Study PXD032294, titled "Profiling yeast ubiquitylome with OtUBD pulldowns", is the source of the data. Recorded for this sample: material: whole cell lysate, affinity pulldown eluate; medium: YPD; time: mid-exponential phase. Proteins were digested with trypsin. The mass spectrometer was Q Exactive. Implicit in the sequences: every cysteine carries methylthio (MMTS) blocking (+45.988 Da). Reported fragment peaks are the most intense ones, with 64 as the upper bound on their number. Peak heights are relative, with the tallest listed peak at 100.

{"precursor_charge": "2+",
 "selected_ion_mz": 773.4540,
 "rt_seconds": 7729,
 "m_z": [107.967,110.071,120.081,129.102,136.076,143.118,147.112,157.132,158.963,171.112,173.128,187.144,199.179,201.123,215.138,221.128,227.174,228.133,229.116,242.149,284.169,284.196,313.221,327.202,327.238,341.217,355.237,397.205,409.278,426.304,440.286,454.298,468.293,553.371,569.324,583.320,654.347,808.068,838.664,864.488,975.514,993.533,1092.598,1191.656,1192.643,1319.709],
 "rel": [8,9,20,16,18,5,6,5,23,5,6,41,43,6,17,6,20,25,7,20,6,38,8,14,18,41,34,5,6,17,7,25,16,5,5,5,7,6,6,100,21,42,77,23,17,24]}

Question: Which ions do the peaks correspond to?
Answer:
y1: 147.112
y2: 284.169
y4: 468.293
y5: 583.320
y6: 654.347
y8: 864.488
y9: 993.533
y10: 1092.598
y11: 1191.656
y13: 1319.709
b2: 227.174
b3: 284.196
b4: 355.237
b5: 454.298
b6: 553.371
y1-H2O: 129.102
y9-H2O: 975.514
a2: 199.179
a4: 327.238
a5: 426.304
int. LG-CO: 143.118
int. LG: 171.112
int. VE-CO: 201.123
int. GAV: 228.133
int. VE: 229.116
int. LGA: 242.149
int. GAVV: 327.202
int. LGAV: 341.217
int. PLAD: 397.205
Imm-H: 110.071

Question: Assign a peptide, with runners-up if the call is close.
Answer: LLGAVVEPLADIAHK
Chance of being right: 99%

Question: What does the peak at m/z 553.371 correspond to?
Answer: The annotation at m/z 553.371 is b6, which stands for the first 6 residues (LLGAVV), charge 1+.

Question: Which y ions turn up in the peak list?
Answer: y1, y2, y4, y5, y6, y8, y9, y10, y11 and y13.

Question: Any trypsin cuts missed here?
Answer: The peptide contains none.

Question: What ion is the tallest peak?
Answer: That's y8 at m/z 864.488, in other words the last 8 residues (PLADIAHK), charge 1+.